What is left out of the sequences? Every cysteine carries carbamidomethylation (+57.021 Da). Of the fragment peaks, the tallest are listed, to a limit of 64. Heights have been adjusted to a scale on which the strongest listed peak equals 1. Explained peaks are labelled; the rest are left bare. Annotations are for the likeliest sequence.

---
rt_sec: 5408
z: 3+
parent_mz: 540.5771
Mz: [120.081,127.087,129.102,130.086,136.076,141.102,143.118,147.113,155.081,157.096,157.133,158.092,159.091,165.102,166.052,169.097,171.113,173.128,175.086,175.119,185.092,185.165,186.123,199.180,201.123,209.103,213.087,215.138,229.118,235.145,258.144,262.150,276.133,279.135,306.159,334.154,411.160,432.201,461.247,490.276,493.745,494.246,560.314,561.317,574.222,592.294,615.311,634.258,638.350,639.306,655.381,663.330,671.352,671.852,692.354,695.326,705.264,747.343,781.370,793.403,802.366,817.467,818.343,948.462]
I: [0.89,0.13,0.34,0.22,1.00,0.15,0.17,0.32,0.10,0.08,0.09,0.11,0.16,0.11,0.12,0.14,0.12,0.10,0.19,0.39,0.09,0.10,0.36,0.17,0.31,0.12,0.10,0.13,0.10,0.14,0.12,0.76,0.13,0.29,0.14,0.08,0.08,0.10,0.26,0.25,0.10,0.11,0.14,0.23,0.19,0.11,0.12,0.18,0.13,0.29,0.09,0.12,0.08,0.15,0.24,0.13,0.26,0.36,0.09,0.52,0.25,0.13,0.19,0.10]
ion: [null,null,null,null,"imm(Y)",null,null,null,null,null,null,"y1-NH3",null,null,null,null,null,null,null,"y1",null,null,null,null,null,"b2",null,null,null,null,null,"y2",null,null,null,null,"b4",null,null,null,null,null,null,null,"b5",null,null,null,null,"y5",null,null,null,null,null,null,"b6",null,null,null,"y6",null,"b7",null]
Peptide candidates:
#1 AHSDYMLYVYDSR - confident, 99%
Modified residues: none; Monoisotopic mass: 1618.7086 Da; Matched intensity: 28%; Cleavages seen: 8 of 12; Residues whose order the peaks leave open: A1-H2, S3-D4, V9-D11

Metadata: Organism(s): Mus musculus. Sample details: genotype: wild type. Protease used: trypsin. Instrument = Q Exactive Plus; fragmentation = HCD.